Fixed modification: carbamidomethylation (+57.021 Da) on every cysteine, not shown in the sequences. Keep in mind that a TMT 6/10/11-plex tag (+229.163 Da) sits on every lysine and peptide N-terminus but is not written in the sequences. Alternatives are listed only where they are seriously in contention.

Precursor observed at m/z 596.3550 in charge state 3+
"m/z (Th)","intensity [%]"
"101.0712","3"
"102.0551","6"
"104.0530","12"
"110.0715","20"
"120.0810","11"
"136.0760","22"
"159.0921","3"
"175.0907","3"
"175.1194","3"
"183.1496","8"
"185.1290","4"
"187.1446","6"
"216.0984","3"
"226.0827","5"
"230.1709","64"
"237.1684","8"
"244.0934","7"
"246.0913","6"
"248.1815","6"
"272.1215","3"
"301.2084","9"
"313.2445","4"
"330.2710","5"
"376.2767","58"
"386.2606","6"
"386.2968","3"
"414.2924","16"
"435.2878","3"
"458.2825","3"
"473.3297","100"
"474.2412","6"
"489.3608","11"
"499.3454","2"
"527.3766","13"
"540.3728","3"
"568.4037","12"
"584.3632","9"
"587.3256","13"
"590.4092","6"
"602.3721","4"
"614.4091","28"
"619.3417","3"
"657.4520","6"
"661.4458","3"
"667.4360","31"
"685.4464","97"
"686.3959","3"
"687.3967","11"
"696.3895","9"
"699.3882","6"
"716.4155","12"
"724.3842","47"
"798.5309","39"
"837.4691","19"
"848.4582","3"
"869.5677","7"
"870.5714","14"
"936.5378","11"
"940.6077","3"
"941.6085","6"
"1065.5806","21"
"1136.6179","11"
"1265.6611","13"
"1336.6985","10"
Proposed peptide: AILSAIAAMNEPK
Posterior probability: 99%
Also possible: nothing close
Error: +0.2 ppm | Share of listed intensity explained: 63% | Source protein: Heterochromatin protein 1-binding protein 3 (HP1BP3, Q5SSJ5) | Organism: Homo sapiens | Residues the ladder does not order: none
What each peak is:
376.2767: y(1)
473.3297: y(2)
237.1684: y(2)++
602.3721: y(3)
716.4155: y(4)
587.3256: y(9)++
301.2084: b(1)
414.2924: b(2)
527.3766: b(3)
614.4091: b(4)
685.4464: b(5)
798.5309: b(6)
869.5677: b(7)
940.6077: b(8)
584.3632: y(3)-H2O
699.3882: y(4)-NH3
667.4360: b(5)-H2O
386.2968: a(2)
657.4520: a(5)
185.1290: AI internal
216.0984: NE-CO internal
226.0827: NE-H2O internal
244.0934: NE internal
246.0913: MN internal
102.0551: imm(E)
104.0530: imm(M)
230.1709: whole tag

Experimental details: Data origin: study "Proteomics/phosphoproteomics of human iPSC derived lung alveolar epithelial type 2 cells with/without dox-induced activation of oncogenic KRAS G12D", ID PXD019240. Organism: Homo sapiens. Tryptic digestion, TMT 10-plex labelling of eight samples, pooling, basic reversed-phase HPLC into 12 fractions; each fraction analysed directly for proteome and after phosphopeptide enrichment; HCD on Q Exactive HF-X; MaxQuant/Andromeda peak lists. Recorded for this sample: strain: iPSC line with NKX2-1 GFP and SFTPC tdTomato reporters; material: iPSC-derived alveolar epithelial type 2 cells; genotype: doxycycline-inducible KRAS G12D in AAVS1; extract: whole proteome; tmt mix: doxycycline vs vehicle. Digestion enzyme: trypsin. Instrument of acquisition: Q Exactive HF-X. Fragment peaks have been charge-reduced to 1+ wherever their charge could be determined.